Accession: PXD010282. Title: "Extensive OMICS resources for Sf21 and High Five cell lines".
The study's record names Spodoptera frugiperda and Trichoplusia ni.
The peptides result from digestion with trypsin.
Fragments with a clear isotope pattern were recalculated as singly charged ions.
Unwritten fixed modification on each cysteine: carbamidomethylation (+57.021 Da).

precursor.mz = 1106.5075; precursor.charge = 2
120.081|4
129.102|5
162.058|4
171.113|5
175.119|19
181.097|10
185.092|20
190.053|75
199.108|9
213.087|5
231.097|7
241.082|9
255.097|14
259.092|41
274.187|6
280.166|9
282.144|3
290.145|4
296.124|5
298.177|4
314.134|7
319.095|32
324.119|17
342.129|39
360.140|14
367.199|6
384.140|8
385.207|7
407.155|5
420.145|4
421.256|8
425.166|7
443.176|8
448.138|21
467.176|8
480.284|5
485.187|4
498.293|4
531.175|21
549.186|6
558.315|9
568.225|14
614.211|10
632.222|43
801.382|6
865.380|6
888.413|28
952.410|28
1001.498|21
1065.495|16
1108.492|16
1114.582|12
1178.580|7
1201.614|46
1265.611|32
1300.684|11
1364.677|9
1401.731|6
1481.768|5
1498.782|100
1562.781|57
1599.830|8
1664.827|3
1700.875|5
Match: [Acetyl]-M[Oxidation]EETTPTVSLISCM[Oxidation]HFVR
Assignment confidence: high, 99%
Alternative assignments: none
Modified residues: acetylation on the N-terminus, oxidation on M1 and oxidation on M14; Calculated mass: 2211.0010 Da; Precursor mass error: -0.3 ppm; Matched intensity: 85%; Backbone bonds with an ion: 15 of 17; Residues the ladder does not order: P6-T7, C13-M14
Fragment annotation:
120.081|4 = imm(F)
129.102|5 = unknown
162.058|4 = a1
171.113|5 = TP-CO internal
175.119|19 = y1
181.097|10 = TP-H2O internal
185.092|20 = unknown
190.053|75 = b1
199.108|9 = TP internal
213.087|5 = ET-H2O internal
231.097|7 = ET internal
241.082|9 = EE-H2O internal
255.097|14 = b2-CH4SO
259.092|41 = EE internal
274.187|6 = y2
280.166|9 = PTV-H2O internal
282.144|3 = unknown
290.145|4 = unknown
296.124|5 = unknown
298.177|4 = PTV internal
314.134|7 = unknown
319.095|32 = b2
324.119|17 = unknown
342.129|39 = EET-H2O internal
360.140|14 = EET internal
367.199|6 = unknown
384.140|8 = b3-CH4SO
385.207|7 = PTVS internal
407.155|5 = unknown
420.145|4 = a3
421.256|8 = y3
425.166|7 = unknown
443.176|8 = unknown
448.138|21 = b3
467.176|8 = unknown
480.284|5 = unknown
485.187|4 = b4-CH4SO
498.293|4 = PTVSL internal
531.175|21 = b4-H2O
549.186|6 = b4
558.315|9 = y4
568.225|14 = unknown
614.211|10 = unknown
632.222|43 = b5-H2O
801.382|6 = y6-CH4SO
865.380|6 = y6
888.413|28 = y7-CH4SO
952.410|28 = y7
1001.498|21 = y8-CH4SO
1065.495|16 = y8
1108.492|16 = unknown
1114.582|12 = y9-CH4SO
1178.580|7 = y9
1201.614|46 = y10-CH4SO
1265.611|32 = y10
1300.684|11 = y11-CH4SO
1364.677|9 = y11
1401.731|6 = y12-CH4SO
1481.768|5 = unknown
1498.782|100 = y13-CH4SO
1562.781|57 = y13
1599.830|8 = y14-CH4SO
1664.827|3 = unknown
1700.875|5 = y15-CH4SO